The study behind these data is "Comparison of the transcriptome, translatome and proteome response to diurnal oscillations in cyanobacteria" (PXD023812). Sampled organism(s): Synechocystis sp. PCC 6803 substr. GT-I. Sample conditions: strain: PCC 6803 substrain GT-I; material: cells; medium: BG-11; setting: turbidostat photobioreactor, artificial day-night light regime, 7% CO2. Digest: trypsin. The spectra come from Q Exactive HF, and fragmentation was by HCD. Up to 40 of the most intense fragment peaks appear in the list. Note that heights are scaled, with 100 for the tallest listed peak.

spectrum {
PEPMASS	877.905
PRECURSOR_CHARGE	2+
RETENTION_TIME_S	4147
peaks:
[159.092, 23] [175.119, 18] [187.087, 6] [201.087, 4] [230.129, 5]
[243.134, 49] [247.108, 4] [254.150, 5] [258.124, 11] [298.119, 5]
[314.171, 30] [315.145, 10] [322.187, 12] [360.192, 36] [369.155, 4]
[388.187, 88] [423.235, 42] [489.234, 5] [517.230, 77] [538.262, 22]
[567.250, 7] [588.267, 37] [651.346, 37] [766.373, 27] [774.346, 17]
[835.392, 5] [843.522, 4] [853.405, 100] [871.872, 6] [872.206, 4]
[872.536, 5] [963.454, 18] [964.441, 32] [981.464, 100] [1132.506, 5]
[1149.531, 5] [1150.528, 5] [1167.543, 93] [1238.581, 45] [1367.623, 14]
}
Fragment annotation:
175.12  y1
322.19  y2
423.24  y3
538.26  y4
651.35  y5
766.37  y6
853.41  y7
981.46  y8
1167.54  y9
1238.58  y10
1367.62  y11
388.19  b3
517.23  b4
588.27  b5
774.35  b6
835.39  y7-H2O
963.45  y8-H2O
964.44  y8-NH3
1149.53  y9-H2O
247.11  a2
360.19  a3
489.23  a4
201.09  int(EA)
230.13  int(AW-CO)
243.13  int(IE)
258.12  int(AW)
314.17  int(IEA)
315.15  int(WQ)
159.09  immonium W
1150.53  y9-H2O M+1
Ranked matches:
1. [Gln->pyro-Glu]-QYIEAWQSDLDTFR	high, 99%
Modified residues: cyclisation to pyroglutamate on the N-terminus
Elemental formula: C80H111N19O26
Theoretical neutral mass: 1753.7948 Da
Share of listed intensity explained: 95%
Cleavages seen: 11 of 13
Species: Synechocystis sp.
Measured neutral mass: 1753.795 Da